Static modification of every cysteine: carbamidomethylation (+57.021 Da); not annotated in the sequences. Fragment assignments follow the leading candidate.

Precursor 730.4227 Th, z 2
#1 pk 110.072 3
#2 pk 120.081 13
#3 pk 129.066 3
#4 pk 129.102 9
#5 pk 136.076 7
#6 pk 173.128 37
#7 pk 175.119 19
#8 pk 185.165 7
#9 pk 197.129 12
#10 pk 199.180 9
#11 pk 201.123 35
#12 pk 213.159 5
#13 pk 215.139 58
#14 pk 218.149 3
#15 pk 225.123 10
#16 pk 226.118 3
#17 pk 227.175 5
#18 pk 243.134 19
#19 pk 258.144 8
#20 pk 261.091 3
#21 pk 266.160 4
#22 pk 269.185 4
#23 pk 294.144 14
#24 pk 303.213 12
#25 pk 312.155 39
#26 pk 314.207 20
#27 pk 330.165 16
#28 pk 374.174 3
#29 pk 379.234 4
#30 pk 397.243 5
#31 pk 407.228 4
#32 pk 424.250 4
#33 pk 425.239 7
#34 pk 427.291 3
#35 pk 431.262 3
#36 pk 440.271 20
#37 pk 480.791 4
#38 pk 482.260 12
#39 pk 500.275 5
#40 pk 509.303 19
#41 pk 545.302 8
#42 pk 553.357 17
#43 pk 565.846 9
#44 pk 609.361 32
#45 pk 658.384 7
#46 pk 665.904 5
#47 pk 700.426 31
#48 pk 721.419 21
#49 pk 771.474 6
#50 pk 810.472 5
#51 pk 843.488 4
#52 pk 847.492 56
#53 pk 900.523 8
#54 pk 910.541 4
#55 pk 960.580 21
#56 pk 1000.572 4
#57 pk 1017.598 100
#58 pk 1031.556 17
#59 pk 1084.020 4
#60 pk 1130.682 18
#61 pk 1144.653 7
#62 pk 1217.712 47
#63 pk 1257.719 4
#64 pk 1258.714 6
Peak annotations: 175.119 y1 | 303.213 y2 | 440.271 y3 | 553.357 y4 | 700.426 y5 | 847.492 y6 | 424.250 y6^2+ | 960.580 y7 | 480.791 y7^2+ | 1017.598 y8 | 509.303 y8^2+ | 1130.682 y9 | 565.846 y9^2+ | 1217.712 y10 | 609.361 y10^2+ | 665.904 y11^2+ | 243.134 b2 | 330.165 b3 | 500.275 b5 | 1000.572 y8-NH3 | 225.123 b2-H2O | 312.155 b3-H2O | 425.239 b4-H2O | 482.260 b5-H2O | 215.139 a2 | 721.419 parent-H2O^2+ | 173.128 int. IS-CO | 201.123 int. IS | 258.144 int. SIG | 266.160 int. HK | 314.207 int. ISI | 431.262 int. IGLF | 110.072 immonium H | 120.081 immonium F
First choice: EISIGLFFLHKR
Match probability: 0.99
Molecular formula: C70H110N18O16
Calculated mass: 1458.8347 Da
Precursor mass error: -2.7 ppm
Matched intensity: 80%
Bonds covered: 11 of 11
Source protein: Protein kinase C alpha type (PRKCA, P17252)
Residues: 446-457
Species: Homo sapiens
Neutral mass: 1458.831 Da
Residues whose order the peaks leave open: none

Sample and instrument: This one is from Homo sapiens. Precursors were fragmented using HCD.